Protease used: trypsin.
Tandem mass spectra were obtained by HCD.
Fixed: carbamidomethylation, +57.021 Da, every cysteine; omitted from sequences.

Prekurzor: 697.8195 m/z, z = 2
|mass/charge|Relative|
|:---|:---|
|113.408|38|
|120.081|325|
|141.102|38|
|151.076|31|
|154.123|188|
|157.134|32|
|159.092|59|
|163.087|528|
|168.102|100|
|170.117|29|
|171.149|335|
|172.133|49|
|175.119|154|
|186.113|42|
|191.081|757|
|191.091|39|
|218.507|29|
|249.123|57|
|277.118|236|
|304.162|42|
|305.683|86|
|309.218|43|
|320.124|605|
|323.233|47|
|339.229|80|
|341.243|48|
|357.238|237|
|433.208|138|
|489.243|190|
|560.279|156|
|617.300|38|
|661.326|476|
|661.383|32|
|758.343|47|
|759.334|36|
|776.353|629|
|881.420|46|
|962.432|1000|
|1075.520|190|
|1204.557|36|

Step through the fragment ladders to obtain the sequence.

At charge 2+, a precursor m/z of 697.8195 gives a neutral mass of 1393.624 Da.

The y series goes from the C-terminus, and its starting value is water plus a proton (19.018):
y1 175.119: +156.101 = R
y2 304.162: +129.043 = E
y4 489.243: +185.081 = possibly A + N, or G + Q (order not shown)
y5 560.279: +71.036 = A
y6 661.326: +101.047 = T
y7 776.353: +115.027 = D
y8 962.432: +186.079 = W
y9 1075.520: +113.088 = L/I
y10 1204.557: +129.037 = E
From the last y ion up to MH+: 190.07 = F with the terminal +43.01

Take a proton (1.007) as the start and read the b series from the N-terminus:
b1 191.081: +190.074 = F with the terminal +43.01
b2 320.124: +129.043 = E
b3 433.208: +113.084 = L/I

These singly charged ions give only part of the sequence: (carb)-FELWDTA<gap 185.081>ER. Each L may be isoleucine.

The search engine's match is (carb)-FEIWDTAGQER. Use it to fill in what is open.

GQ weighs 185.080, for the gap of 185.081.
Whole peptide: calculated 1393.626 Da, measured 1393.624.

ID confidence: fairly confident
Annotated peaks:
  962.432 y8
  191.081 b1
  776.353 y7
  320.124 b2
  163.087 a1
  661.326 y6
  120.081 imm F
  1075.520 y9
  489.243 y4
  560.279 y5
  175.119 y1
  433.208 b3
  159.092 imm W
  758.343 y7-H2O
  304.162 y2
  1204.557 y10